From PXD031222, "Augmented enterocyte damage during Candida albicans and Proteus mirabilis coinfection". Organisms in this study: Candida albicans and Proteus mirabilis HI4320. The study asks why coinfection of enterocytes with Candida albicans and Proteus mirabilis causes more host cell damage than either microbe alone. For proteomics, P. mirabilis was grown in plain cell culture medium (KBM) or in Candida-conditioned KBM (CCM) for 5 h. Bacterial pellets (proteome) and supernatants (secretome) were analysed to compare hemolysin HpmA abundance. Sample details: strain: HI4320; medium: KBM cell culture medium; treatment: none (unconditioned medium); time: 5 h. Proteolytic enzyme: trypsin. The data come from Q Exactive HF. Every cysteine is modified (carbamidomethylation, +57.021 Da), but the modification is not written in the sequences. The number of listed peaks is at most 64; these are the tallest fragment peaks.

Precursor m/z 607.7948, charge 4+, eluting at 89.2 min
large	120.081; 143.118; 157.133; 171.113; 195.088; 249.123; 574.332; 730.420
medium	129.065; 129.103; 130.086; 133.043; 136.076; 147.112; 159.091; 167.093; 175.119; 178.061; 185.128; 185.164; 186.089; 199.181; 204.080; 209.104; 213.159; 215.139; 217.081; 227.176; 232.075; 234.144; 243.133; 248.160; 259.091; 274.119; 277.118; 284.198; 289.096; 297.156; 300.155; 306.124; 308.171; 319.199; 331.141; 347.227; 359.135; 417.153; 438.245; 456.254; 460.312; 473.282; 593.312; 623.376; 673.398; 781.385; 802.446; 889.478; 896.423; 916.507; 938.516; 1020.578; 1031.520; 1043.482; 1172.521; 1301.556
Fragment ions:
- 147.11: y1+
- 248.16: y2+
- 319.20: y3+
- 456.25: y4+
- 593.31: y5+
- 297.16: y5++
- 781.39: y7+
- 896.42: y8+
- 1043.48: y9+
- 1172.52: y10+
- 1301.56: y11+
- 171.11: b2+
- 331.14: b3+
- 129.10: y1-H2O+
- 130.09: y1-NH3+
- 438.25: y4-H2O+
- 143.12: a2+
- 289.10: int(CAG)
- 417.15: int(CAGQ)
- 120.08: Imm-F
- 133.04: Imm-C(cam)
Putative peptide: AVCAGQSGIGLIEEFDTSHHATK, 99%
Modifications: only the fixed ones | Elemental formula: C103H162N30O36S | Mass error: +0.5 ppm | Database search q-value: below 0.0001 | From protein: 3-oxoacyl-[acyl-carrier-protein] synthase 2 (fabF, B4ETD1) | Protein's organism: Proteus mirabilis
Looks chimeric with: FESEVYILSK, charge 2, m/z 607.82; its peaks: y2+ 234.14, b2+ 277.12, y3+ 347.23, y4+ 460.31, y5+ 623.38, y8+ 938.52